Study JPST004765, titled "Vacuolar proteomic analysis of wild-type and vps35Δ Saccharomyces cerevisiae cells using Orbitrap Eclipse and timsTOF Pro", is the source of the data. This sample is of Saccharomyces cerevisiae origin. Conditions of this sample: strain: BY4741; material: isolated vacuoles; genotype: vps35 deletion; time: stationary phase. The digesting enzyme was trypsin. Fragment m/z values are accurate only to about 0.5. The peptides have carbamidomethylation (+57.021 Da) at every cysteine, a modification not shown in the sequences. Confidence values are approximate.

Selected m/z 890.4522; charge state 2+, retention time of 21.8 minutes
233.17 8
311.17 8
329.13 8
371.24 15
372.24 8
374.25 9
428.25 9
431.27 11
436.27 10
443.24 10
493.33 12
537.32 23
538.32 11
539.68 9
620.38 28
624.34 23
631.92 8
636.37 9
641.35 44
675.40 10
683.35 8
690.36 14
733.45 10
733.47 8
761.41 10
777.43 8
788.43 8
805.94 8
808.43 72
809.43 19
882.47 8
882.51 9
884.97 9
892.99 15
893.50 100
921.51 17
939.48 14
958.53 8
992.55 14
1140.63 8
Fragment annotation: y3 +NFR 436.27 | y4 +T 537.32 | y5 +V 636.37 | y7 +GD 808.43 | y8 +I 921.51 | y9 +A 992.55 | b4 371.24 | b5 +G 428.25 | b7 +NV 641.35 | b8 +F 788.43 | y6-H2O 733.45 | b7-NH3 624.34 | y4 M+1 538.32 | y7 M+1 809.43
Likeliest peptide: AVEAGNVFAIGDVTNFR (firm)
Modifications: none | Molecular formula: C79H122N22O25 | Theoretical neutral mass: 1778.8951 Da | Precursor error: -3.0 ppm | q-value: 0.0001 | Precursor neutral mass: 1778.890 Da